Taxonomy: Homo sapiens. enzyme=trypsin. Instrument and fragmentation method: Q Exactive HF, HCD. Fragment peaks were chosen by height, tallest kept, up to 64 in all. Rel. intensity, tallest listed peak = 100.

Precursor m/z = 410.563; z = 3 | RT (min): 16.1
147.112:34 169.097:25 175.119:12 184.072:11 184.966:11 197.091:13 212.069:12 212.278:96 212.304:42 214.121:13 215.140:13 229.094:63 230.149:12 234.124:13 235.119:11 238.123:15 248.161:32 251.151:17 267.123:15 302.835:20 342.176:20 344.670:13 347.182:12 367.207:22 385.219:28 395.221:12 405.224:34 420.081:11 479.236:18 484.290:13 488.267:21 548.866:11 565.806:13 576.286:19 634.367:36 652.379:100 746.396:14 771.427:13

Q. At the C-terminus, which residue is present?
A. Lysine, written K.

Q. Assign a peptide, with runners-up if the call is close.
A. VNNIHPAVHTK (99%)

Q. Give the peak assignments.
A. 147.112 is y1, 197.091 is b2-17, 214.121 is b2, 230.149 is y2-18, 248.161 is y2, 342.176 is int NNI, 367.207 is y3-18, 385.219 is y3, 395.221 is y7^2, 405.224 is int HPAV, 479.236 is int NNIH, 484.290 is y4, 565.806 is y10^2, 634.367 is y6-18, 652.379 is y6, 746.396 is b7, 771.427 is y7-18

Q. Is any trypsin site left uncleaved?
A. Zero.

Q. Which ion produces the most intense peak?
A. The ion y6 gives the peak at m/z 652.379; it corresponds to the last 6 residues (PAVHTK), charge 1+.

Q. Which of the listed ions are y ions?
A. y1, y2, y3, y4, y6, y7 and y10.